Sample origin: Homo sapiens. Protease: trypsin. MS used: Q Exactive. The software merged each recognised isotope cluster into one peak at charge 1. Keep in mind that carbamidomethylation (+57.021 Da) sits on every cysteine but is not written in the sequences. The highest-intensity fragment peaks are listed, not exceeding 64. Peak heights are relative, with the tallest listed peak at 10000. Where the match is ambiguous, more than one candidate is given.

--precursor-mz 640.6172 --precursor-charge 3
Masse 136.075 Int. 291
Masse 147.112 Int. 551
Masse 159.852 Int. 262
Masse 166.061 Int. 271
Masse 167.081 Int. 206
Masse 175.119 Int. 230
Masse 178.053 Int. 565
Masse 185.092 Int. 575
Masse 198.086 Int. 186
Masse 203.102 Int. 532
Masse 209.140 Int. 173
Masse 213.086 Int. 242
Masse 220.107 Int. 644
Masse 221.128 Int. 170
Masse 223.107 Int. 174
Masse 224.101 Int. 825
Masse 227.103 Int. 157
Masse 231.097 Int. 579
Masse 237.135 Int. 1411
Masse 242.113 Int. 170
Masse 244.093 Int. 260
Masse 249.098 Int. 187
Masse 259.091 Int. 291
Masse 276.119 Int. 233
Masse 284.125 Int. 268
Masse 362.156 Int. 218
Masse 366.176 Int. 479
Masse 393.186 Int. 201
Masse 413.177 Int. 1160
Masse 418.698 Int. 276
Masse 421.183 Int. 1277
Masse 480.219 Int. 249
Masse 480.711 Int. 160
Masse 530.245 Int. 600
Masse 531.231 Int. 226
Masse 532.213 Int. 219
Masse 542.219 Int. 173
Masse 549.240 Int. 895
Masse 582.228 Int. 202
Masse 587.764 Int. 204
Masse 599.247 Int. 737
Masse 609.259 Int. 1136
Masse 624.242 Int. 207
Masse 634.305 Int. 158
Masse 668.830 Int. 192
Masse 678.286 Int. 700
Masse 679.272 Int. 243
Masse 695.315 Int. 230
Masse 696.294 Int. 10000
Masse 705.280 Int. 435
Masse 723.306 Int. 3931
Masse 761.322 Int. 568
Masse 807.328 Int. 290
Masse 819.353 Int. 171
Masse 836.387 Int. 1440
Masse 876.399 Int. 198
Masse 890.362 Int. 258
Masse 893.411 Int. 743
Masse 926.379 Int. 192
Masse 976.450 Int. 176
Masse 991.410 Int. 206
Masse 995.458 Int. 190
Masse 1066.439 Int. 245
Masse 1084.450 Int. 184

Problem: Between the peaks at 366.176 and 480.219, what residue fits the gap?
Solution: Gap of 114.043 observed, consistent with residue mass 114.043 for asparagine (N).

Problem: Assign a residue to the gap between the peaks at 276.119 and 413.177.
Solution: The difference is 137.058, which corresponds to histidine (H), residue mass 137.059.

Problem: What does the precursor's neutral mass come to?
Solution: The expression (m/z − 1.00728) × 3 evaluates to 1918.830 Da.

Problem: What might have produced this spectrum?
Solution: VHENENIGTTEPGEHQE
Probability: 0.99
Other possibilities: none close

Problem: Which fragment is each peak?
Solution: 276.119 (y2+); 413.177 (y3+); 542.219 (y4+); 599.247 (y5+); 696.294 (y6+); 926.379 (y8+); 1084.450 (y10+); 237.135 (b2+); 366.176 (b3+); 480.219 (b4+); 609.259 (b5+); 723.306 (b6+); 362.156 (b6++); 836.387 (b7+); 418.698 (b7++); 893.411 (b8+); 259.091 (y2-NH3+); 198.086 (y3-H2O++); 678.286 (y6-H2O+); 679.272 (y6-NH3+); 807.328 (y7-H2O+); 1066.439 (y10-H2O+); 976.450 (b9-H2O+); 209.140 (a2+); 185.092 (int TT-H2O); 203.102 (int TT); 213.086 (int TE-H2O); 227.103 (int EP); 231.097 (int TE); 244.093 (int EN); 284.125 (int EPG); 421.183 (int PGEH); 549.240 (int PGEHQ)

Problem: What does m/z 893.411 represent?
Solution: At m/z 893.411 the ion is b8+, which denotes the first 8 residues (VHENENIG), charge 1+.